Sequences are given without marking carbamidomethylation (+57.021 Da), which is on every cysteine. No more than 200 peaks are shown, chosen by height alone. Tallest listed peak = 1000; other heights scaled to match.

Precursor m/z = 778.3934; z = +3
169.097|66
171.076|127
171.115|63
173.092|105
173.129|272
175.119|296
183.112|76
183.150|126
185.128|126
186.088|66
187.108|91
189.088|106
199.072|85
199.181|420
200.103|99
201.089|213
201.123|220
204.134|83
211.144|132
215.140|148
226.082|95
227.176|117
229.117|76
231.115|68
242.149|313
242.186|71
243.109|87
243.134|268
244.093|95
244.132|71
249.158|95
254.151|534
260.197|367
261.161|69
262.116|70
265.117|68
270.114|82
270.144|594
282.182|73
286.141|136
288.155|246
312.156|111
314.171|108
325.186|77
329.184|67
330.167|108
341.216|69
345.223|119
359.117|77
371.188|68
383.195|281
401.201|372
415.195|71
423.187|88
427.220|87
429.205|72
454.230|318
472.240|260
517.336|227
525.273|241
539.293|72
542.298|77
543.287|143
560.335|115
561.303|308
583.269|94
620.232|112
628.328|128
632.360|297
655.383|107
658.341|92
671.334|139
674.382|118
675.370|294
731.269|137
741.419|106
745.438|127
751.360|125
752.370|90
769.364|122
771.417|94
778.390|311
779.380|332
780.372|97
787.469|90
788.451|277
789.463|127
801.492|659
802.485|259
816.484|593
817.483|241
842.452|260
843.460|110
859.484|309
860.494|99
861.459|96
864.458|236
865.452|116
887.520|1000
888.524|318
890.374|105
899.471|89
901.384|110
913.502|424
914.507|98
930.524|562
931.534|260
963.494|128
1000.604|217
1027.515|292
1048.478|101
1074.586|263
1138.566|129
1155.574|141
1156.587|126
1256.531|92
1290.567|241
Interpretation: ASLEAAQDDFNQLAALDK(+43.01)EIK [very likely, 85%]
Modifications: carbamylation on K18; Theoretical neutral mass: 2332.1547 Da; Explained intensity: 33%; Cleavages seen: 13 of 20; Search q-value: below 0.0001; Observed mass: 2332.158 Da
Labelled peaks: y2-H2O+ = 242.186, b3-H2O+ = 254.151, y2+ = 260.197, internal SLE-H2O = 312.156, internal LEA = 314.171, y5-H2O++ = 329.184, internal SLE = 330.167, internal QDD = 359.117, b4-H2O+ = 383.195, b4+ = 401.201, b5-H2O+ = 454.230, b5+ = 472.240, b6-H2O+ = 525.273, b6+ = 543.287, y4+ = 560.335, y5-NH3+ = 658.341, b7+ = 671.334, y5+ = 675.370, y6-NH3+ = 771.417, prec+++ = 778.390, y6+ = 788.451, y7-NH3+ = 842.452, y7-NH3+ M+1 = 843.460, y7+ = 859.484, y7+ M+1 = 860.494, b9+ = 901.384, y8-NH3+ = 913.502, y8-NH3+ M+1 = 914.507, y8+ = 930.524, y8+ M+1 = 931.534, b10+ = 1048.478, b12+ = 1290.567

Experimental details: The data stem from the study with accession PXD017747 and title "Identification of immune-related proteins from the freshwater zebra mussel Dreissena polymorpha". Organism of origin: Dreissena polymorpha. Peptides were produced with trypsin as the protease. Mass spectrometer: Q Exactive HF.